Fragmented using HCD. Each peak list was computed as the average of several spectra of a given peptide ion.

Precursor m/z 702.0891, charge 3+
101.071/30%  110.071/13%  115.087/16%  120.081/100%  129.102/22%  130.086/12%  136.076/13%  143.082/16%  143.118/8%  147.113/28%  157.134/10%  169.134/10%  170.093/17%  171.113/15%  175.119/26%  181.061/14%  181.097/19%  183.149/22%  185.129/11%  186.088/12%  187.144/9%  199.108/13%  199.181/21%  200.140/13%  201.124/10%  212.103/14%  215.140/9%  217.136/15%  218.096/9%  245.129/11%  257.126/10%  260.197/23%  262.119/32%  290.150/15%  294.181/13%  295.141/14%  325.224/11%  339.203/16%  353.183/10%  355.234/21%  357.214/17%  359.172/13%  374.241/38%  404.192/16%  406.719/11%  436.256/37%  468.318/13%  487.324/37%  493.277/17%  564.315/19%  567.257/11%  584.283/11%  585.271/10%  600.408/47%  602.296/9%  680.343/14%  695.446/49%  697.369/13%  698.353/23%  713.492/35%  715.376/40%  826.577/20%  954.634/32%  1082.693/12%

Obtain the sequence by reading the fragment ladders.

The precursor at m/z 702.0891 with charge 3+ has a neutral mass of 2103.245 Da.

y series, read from the C-terminus, starting from water plus a proton (19.018):
y1 147.113: +128.095 = K
y2 260.197: +113.084 = L/I
y3 374.241: +114.044 = N
y4 487.324: +113.083 = L/I
y5 600.408: +113.084 = L/I
y6 713.492: +113.084 = L/I
y7 826.577: +113.085 = L/I
y ion 954.634: +128.057 = a gap that could be Q, or A + G
y ion 1082.693: +128.059 = Q
MH+ - last y ion: 1021.56 = a gap of unknown composition

Reading the b ions from the N-terminus, with a proton (1.007) as the start:
b2 143.082: +142.075 = possibly A + A
b3 290.150: +147.068 = F
b4 404.192: +114.042 = N
b6 602.296: +198.104 = a gap that could be P + T
b7 715.376: +113.080 = L/I

Across the two ladders, b 715.376 to the complement of y 1082.693: 307.19 = a gap of unknown composition

Putting the steps together: [142.075]FN[198.104]L[307.19]Q[128.057]LLLLNLK. This is not a full sequence. L stands for leucine or isoleucine, which have the same mass.

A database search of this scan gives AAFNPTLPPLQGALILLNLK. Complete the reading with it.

Gap 142.075 -> AA (142.074)
Gap 198.104 -> PT (198.100)
Gap 307.19 -> PPL (307.190)
Gap 128.057 -> GA (128.059)
Whole peptide: calculated 2103.246 Da, measured 2103.245.

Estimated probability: 99%
Fragment annotation: 120.081 = immonium F; 695.446 = y13²⁺; 600.408 = y5; 715.376 = b7; 374.241 = y3; 436.256 = int PPLQ; 487.324 = y4; 713.492 = y6; 954.634 = y9; 262.119 = int FN; 101.071 = immonium Q; 147.113 = y1; 260.197 = y2; 698.353 = b7-NH3; 129.102 = y1-H2O; 355.234 = int GALI; 826.577 = y7; 564.315 = int PPLQGA; 181.097 = int PT-H2O; 357.214 = y3-NH3; 493.277 = int PPLQG; 404.192 = b4; 143.082 = b2; 339.203 = int PLQ; 115.087 = a2; 171.113 = int PT-CO; 290.150 = b3; 212.103 = int NP; 697.369 = b7-H2O; 359.172 = int FNP; 199.108 = int PT; 186.088 = int QG; 1082.693 = y10; 130.086 = y1-NH3; 584.283 = b6-H2O; 185.129 = int AL; 257.126 = int QGA; 157.134 = int AL-CO; 585.271 = b6-NH3; 602.296 = b6; 215.140 = int TL; 187.144 = int TL-CO